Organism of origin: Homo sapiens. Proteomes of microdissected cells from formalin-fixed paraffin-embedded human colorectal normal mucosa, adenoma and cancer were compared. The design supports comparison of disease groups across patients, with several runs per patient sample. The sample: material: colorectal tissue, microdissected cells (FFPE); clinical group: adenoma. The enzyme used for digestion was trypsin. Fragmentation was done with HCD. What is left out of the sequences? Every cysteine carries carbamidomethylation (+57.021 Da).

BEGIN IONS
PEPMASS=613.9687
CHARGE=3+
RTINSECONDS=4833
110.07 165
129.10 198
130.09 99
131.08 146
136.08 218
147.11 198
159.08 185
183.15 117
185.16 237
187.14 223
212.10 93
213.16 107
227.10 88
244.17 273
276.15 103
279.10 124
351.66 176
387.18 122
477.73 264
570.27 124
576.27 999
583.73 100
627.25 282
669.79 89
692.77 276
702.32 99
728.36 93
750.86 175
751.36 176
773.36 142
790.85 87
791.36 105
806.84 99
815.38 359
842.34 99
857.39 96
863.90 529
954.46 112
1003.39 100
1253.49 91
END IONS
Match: LPEGRFDAPEDSHLEK
Match confidence: 99%
Could also be: nothing close
Calculated monoisotopic mass: 1838.8799 Da
Error: +2.4 ppm
Matched intensity: 51%
Cleavages seen: 8 of 15
Precursor neutral mass: 1838.884 Da
Assignments: imm H at 110.07, y1-H2O+ at 129.10, y1-NH3+ at 130.09, y1+ at 147.11, a2+ at 183.15, y2+ at 276.15, y8++ at 477.73, y15+++ at 576.27, internal PEGRFD at 702.32, y6+ at 728.36, y13++ at 750.86, y13++ iso1 at 751.36, y14++ at 815.38, y7+ at 857.39, y15++ at 863.90, y8+ at 954.46